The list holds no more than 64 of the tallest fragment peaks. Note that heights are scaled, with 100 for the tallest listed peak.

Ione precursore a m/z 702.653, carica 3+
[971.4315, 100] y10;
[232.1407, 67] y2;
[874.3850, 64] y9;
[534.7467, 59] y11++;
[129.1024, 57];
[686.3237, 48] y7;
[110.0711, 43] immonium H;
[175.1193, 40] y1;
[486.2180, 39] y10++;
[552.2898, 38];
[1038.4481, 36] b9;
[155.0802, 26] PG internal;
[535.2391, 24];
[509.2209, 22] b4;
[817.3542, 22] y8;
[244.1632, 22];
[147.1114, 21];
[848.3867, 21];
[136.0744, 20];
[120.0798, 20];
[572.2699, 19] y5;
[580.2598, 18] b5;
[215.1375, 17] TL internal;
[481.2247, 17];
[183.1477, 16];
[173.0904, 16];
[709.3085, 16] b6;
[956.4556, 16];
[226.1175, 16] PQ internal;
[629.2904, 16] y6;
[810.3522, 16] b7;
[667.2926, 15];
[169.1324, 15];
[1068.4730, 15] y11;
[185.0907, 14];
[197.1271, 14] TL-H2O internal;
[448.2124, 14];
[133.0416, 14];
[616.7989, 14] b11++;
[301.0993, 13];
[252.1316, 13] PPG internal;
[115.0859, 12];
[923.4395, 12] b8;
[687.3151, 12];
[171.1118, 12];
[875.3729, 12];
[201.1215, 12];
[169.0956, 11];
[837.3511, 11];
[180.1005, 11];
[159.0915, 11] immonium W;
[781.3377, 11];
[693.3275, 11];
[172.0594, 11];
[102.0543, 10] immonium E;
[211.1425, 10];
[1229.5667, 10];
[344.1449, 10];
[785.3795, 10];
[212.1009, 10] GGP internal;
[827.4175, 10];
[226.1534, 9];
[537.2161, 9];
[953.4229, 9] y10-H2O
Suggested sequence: AWNHAETLDPPGMGGPQDGR (confident, 99%)
PTMs: none
Cleavages seen: 14 of 19
Measured neutral mass: 2104.937 Da

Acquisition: Conditions of this sample: run type: standard. How were the ions fragmented? By HCD. These are synthetic peptides, not a digest.